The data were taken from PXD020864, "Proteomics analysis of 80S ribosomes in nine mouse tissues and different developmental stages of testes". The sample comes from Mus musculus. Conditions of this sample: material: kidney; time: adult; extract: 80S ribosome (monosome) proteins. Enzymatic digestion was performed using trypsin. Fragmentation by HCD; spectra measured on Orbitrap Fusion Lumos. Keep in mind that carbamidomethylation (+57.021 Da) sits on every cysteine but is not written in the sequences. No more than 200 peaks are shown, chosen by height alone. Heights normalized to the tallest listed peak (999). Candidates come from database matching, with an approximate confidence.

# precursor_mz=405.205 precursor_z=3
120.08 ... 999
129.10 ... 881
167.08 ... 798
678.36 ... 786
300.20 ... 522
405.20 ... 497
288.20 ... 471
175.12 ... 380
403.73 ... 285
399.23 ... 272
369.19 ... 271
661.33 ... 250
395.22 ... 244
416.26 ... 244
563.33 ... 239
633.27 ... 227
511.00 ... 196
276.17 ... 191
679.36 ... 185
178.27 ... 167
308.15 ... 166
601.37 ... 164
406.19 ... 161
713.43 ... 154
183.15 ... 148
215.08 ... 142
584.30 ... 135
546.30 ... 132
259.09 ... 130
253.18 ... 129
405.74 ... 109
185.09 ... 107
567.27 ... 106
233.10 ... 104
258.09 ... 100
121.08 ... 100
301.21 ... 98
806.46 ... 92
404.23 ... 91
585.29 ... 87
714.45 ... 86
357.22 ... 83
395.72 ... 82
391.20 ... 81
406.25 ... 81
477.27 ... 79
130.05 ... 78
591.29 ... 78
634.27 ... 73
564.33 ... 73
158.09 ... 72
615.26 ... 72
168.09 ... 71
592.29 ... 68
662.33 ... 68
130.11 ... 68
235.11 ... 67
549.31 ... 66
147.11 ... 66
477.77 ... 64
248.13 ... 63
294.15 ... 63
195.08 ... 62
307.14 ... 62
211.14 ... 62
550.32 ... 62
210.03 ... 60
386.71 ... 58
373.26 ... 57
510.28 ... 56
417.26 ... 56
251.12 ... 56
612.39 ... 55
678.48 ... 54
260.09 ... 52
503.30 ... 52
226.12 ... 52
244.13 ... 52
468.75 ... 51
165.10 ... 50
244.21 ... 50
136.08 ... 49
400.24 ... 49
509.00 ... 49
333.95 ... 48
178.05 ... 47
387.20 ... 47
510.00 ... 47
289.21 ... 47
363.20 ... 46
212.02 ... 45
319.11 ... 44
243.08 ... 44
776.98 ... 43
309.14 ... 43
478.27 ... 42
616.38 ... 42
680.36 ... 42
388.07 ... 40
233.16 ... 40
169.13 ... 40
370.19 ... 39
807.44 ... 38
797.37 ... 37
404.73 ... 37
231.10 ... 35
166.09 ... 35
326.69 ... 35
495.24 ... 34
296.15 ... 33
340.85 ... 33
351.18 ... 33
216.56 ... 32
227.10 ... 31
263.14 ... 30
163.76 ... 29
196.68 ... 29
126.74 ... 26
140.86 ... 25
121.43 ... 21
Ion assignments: 120.08 [imm(F)], 121.08 [imm(F) isotope], 158.09 [y1-NH3], 175.12 [y1], 233.10 [a2], 243.08 [b2-H2O], 288.20 [y2], 289.21 [y2 isotope], 391.20 [internal FKD], 395.22 [y6-NH3++], 395.72 [y6-NH3++ isotope], 399.23 [y3-NH3], 400.24 [y3-NH3 isotope], 416.26 [y3], 417.26 [y3 isotope], 468.75 [y7-NH3++], 477.27 [y7++], 477.77 [y7++ isotope], 478.27 [y7++ 2nd isotope], 546.30 [y4-NH3], 563.33 [y4], 564.33 [y4 isotope], 633.27 [b5-H2O], 634.27 [b5-H2O isotope], 661.33 [y5-NH3], 662.33 [y5-NH3 isotope], 678.36 [y5], 679.36 [y5 isotope], 680.36 [y5 2nd isotope], 806.46 [y6]
Best hit: EMFKDFQLR
Match probability: 99%
Chemical formula: C55H84N14O15S; Theoretical neutral mass: 1212.5961 Da; Matched intensity: 38%; Bonds covered: 7 of 8; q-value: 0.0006; From protein: Disabled homolog 2 (Dab2, P98078); Organism: Mus musculus; Neutral mass: 1212.593 Da; Order not shown by the fragments: E1-M2